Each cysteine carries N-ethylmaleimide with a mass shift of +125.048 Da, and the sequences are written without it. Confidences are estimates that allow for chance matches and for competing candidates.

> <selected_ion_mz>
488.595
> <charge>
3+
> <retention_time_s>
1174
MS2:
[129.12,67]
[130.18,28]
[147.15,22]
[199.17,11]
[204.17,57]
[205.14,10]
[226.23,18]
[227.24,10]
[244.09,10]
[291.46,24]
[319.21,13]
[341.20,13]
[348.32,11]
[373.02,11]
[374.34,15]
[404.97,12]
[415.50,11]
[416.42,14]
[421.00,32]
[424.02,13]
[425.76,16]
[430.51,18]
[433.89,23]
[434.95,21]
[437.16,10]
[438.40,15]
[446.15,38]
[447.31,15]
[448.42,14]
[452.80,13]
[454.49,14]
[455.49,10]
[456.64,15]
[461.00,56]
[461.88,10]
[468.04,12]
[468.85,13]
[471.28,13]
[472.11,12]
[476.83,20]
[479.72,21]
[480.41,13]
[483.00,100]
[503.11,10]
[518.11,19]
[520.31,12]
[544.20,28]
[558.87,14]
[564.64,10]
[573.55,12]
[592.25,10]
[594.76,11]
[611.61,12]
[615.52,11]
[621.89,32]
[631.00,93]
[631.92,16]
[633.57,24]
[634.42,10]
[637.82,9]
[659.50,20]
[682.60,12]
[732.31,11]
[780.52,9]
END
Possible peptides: {"[Acetyl]-RRPENPKPQDGK": 0.80, "other": 0.20}
Observed mass: 1462.763 Da
Marked peaks:
129.12: y1-H2O
147.15: y1
199.17: b1
204.17: y2
319.21: y3
348.32: b5++
421.00: b10+++
461.00: b7++
483.00: precursor-H2O+++
544.20: y5
573.55: b9++
621.89: b10-H2O++
631.00: b10++
633.57: y11++
659.50: b11++

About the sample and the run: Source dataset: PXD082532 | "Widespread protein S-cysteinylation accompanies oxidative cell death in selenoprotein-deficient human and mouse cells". The study covers Homo sapiens and Mus musculus. The sample: extract: in-gel tryptic digest. Protease for the digest: trypsin. Instrument: Orbitrap Fusion Lumos, HCD. Fragment m/z values are accurate only to about 0.5.